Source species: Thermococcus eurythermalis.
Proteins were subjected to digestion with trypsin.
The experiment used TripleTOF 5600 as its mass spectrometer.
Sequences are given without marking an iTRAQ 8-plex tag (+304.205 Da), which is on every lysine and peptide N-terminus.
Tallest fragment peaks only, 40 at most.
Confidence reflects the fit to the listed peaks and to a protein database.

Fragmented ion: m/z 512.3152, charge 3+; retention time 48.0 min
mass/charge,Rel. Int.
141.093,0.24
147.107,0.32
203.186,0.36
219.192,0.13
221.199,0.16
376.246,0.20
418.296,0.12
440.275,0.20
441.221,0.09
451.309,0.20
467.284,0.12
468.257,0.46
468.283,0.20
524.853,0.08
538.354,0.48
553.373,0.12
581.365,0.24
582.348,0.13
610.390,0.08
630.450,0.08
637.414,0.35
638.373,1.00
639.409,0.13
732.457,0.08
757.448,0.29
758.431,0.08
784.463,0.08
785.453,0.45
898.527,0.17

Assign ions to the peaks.
451.309 (y1+), 538.354 (y2+), 637.414 (y3+), 468.283 (b1+), 581.365 (b2+), 638.373 (b3+), 785.453 (b4+), 898.527 (b5+), 440.275 (a1+), 553.373 (a2+), 610.390 (a3+), 757.448 (a4+)

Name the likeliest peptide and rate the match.
YLGFLVSK
Assignment confidence: 99%

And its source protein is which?
CRISPR-associated protein Cas3 (TEU_06670, A0A097QU84), residues 177 to 184.

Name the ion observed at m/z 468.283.
That's b1+ at m/z 468.283, in other words the first residue (Y), charge 1+.